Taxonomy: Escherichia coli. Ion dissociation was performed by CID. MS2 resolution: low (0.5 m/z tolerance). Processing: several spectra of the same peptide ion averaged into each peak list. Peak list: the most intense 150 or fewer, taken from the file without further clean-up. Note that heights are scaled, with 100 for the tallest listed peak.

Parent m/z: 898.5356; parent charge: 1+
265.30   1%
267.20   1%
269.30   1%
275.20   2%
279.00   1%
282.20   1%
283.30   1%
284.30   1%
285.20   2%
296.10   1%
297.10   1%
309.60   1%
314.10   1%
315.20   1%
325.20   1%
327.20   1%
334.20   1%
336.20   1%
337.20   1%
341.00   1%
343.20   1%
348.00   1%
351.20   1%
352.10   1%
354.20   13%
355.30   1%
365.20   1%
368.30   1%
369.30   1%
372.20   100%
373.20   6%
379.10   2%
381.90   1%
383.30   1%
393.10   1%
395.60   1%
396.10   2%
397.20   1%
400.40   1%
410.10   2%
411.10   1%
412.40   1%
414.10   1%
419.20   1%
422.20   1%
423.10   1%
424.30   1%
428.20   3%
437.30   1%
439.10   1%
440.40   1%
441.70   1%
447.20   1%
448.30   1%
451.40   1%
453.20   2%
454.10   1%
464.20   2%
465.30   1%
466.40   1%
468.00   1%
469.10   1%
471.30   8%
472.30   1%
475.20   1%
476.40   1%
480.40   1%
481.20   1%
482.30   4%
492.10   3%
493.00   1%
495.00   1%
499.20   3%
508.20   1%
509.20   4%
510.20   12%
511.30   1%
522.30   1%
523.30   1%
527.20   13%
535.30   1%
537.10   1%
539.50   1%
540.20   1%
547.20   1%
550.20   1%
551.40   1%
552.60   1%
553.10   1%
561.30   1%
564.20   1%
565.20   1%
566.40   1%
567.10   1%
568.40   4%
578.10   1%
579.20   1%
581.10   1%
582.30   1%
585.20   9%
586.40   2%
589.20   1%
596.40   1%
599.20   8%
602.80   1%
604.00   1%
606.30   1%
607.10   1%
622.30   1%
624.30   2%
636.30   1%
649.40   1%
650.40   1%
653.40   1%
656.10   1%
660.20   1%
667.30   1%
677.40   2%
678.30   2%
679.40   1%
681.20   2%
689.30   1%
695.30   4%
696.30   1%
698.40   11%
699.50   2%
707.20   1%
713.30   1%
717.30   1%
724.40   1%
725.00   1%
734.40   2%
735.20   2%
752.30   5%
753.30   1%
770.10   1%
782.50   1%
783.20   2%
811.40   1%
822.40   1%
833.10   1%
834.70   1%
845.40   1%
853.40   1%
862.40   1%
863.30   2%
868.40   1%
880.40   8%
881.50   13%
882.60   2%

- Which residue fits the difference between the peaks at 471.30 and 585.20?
  Gap: 113.90 | Match: asparagine (N) | Residue mass: 114.04

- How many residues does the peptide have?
  Peptide length = 9 residues.

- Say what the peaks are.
  372.20 y4, 527.20 b5, 881.50 prec-NH3, 510.20 b5-NH3, 698.40 y7, 585.20 y6, 471.30 y5, 880.40 prec-H2O, 373.20 y4 iso1, 695.30 b7, 509.20 b5-H2O, 428.20 b4, 734.40 b8-H2O, 699.50 y7 iso1, 511.30 b5-NH3 iso1, 696.30 b7 iso1, 472.30 y5 iso1

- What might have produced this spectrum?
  {"SLLNVPAGK": "secure"}

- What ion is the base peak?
  m/z 372.20 is due to y4, that is, the last 4 residues (PAGK), charge 1+.